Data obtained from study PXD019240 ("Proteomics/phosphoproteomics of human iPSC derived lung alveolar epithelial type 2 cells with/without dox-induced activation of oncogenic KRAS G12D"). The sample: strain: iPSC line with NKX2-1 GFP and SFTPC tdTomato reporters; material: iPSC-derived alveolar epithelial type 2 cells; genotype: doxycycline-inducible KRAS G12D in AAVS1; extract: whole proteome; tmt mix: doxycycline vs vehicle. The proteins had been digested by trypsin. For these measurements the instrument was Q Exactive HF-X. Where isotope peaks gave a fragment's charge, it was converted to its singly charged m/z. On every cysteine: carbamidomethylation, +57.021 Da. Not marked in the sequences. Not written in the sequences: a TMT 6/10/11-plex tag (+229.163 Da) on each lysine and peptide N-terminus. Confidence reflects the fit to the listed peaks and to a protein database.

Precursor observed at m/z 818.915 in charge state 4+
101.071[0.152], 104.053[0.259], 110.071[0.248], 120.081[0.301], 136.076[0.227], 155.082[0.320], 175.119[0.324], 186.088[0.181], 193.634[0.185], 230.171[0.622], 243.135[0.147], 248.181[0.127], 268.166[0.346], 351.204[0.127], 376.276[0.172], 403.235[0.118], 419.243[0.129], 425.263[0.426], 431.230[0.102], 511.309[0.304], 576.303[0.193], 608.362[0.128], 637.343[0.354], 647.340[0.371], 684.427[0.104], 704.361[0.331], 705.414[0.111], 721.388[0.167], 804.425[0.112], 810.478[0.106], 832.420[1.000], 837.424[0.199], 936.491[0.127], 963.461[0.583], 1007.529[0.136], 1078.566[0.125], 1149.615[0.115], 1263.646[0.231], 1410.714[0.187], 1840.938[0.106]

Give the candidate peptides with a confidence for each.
{"VSCAGQMLEVQPGLYFGGAAAVAEPDHLR": "99%"}

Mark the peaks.
832.420 (b6), 230.171 (whole tag), 963.461 (b7), 425.263 (y3), 647.340 (b4), 637.343 (y5), 268.166 (int. PGL), 704.361 (b5), 175.119 (y1), 155.082 (int. PG), 120.081 (Imm-F), 104.053 (Imm-M), 110.071 (Imm-H), 1263.646 (y13), 136.076 (Imm-Y), 837.424 (y7), 576.303 (b3), 1410.714 (y14), 186.088 (int. GQ), 101.071 (Imm-Q), 243.135 (int. LE), 1007.529 (y9), 936.491 (y8), 1078.566 (y10), 804.425 (a6), 1840.938 (y18), 431.230 (int. PGLY)

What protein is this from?
Dual specificity protein phosphatase 12 (DUSP12, Q9UNI6), residues 21 to 49.

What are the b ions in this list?
b3, b4, b5, b6 and b7.